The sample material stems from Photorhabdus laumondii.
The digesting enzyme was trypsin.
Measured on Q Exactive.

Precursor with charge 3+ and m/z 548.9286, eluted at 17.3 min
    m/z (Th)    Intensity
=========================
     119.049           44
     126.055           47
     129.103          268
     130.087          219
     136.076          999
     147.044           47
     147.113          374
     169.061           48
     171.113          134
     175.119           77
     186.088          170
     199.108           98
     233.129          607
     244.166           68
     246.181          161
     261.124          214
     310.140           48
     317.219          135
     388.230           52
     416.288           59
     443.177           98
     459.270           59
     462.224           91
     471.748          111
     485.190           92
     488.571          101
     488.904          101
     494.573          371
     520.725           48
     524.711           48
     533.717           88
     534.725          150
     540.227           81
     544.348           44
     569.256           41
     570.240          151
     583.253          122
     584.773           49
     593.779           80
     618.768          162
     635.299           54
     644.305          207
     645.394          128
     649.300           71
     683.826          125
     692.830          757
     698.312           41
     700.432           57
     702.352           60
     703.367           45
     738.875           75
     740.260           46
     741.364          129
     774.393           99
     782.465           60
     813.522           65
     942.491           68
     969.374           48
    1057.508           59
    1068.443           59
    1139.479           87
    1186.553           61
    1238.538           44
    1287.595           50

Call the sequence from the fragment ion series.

The neutral mass calculated from the precursor m/z 548.9286 and charge 3+ is 1643.764 Da.

y fragments, read from the C-terminus, starting with one water and one proton (19.018):
y1 147.113: +128.095 = K
y2 246.181: +99.068 = V
y3 317.219: +71.038 = A
y4 416.288: +99.069 = V
y5 544.348: +128.060 = Q
y6 645.394: +101.046 = T
y8 942.491: +297.097 = possibly C(+57.02) + H (order not shown)
y9 1057.508: +115.017 = D
y10 1186.553: +129.045 = E
y11 1287.595: +101.042 = T
Last y ion to MH+: 357.18 = a gap, not read here

Reading, N- to C-terminus: <gap 357.18>TED<gap 297.097>TQVAVK (unresolved stretches are given as masses).

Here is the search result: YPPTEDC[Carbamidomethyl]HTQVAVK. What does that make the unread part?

YPP weighs 357.169, for the gap of 357.18.
C[Carbamidomethyl]H weighs 297.090, for the gap of 297.097.
Calculated mass 1643.761 Da; observed 1643.764 Da.

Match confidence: firm, 99%
Peak identities:
y1	147.113
y2	246.181
y3	317.219
y4	416.288
y5	544.348
y6	645.394
y8	942.491
y8^2+	471.748
y9	1057.508
y10	1186.553
y10^2+	593.779
y11	1287.595
y11^2+	644.305
y12^2+	692.830
y12^3+	462.224
y13^2+	741.364
y13^3+	494.573
b2	261.124
y1-H2O	129.103
y1-NH3	130.087
y10-H2O^2+	584.773
y11-H2O^2+	635.299
y12-H2O^2+	683.826
a2	233.129
int VA	171.113
int PT	199.108
int PTED	443.177
int PPTED	540.227
int PTEDC[Carbamidomethyl]H	740.260
immonium Y	136.076